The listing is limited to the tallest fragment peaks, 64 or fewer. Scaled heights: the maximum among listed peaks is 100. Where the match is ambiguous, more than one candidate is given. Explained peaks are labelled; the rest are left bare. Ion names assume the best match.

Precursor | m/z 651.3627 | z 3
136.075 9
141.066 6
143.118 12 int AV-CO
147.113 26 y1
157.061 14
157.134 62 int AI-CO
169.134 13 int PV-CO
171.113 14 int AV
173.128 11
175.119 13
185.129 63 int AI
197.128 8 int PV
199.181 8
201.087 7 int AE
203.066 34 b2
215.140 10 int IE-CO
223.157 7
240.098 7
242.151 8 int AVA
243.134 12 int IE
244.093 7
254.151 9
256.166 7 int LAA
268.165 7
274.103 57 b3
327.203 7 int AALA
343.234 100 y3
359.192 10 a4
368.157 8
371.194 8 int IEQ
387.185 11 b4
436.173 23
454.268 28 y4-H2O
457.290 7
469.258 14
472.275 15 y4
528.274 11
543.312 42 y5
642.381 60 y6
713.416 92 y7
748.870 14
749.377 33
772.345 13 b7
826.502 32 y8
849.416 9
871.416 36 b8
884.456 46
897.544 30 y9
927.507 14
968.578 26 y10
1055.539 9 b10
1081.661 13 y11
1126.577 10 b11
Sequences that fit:
* SDAIEQQVLAALAVAEPVK 0.99
Mods: none | Theoretical neutral mass: 1951.0626 Da | Precursor mass error: +1.9 ppm | Intensity explained: 76% | Cleavages seen: 14 of 18 | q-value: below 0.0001 | Protein match: SPFH/band 7 domain protein (MXAN_6542, Q1CY59) | Residues: 142-160 | Species: Myxococcus xanthus

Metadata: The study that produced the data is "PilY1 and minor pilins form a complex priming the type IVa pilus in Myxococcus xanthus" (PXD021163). The origin of the sample is Myxococcus xanthus DK 1622. The sample: strain: DK1622 derivative. Digestion: trypsin. These spectra were measured on Q Exactive.